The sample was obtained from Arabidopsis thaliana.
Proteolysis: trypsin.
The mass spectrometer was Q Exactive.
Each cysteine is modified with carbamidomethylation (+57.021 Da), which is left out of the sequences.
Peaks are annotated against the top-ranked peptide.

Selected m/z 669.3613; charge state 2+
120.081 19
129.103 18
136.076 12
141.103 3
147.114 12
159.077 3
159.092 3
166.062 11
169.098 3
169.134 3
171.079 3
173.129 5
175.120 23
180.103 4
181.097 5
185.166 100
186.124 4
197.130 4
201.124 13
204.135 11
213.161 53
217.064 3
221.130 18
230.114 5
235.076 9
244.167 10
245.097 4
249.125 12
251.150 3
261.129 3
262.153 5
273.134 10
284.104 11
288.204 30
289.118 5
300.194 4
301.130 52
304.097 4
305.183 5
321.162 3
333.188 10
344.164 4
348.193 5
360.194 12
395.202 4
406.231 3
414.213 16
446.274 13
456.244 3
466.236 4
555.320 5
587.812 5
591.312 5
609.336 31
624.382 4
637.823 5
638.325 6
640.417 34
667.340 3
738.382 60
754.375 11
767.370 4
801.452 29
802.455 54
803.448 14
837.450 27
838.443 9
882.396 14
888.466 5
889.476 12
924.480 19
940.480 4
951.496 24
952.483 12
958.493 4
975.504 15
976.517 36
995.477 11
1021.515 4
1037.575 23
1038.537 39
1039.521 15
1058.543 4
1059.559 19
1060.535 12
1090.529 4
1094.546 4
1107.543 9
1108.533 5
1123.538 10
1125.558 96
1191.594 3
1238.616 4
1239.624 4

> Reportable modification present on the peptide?
No, none.

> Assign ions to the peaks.
136.076 = imm. Y, 159.077 = internal-AS, 173.129 = internal-LS-CO, 175.120 = y1, 185.166 = a2, 201.124 = internal-LS, 213.161 = b2, 262.153 = y2, 289.118 = internal-SSN, 300.194 = b3, 333.188 = y3, 348.193 = internal-YLA, 446.274 = y4, 609.336 = y5, 738.382 = y6, 837.450 = y7, 951.496 = y8, 1038.537 = y9, 1107.543 = y10-H2O, 1108.533 = y10-NH3, 1125.558 = y10

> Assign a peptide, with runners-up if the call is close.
{"VLSSNVEYLASR": "very high, 99%"}

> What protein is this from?
Serine decarboxylase (SDC, Q9MA74), residues 334 to 345.

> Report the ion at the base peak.
Assignment for m/z 185.166: a2, i.e. the first 2 residues (VL), charge 1+, minus CO.

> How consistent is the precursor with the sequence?
The calculated m/z equals 669.3566; accordingly, the error equals +7.0 ppm.

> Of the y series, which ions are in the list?
y1, y2, y3, y4, y5, y6, y7, y8, y9 and y10.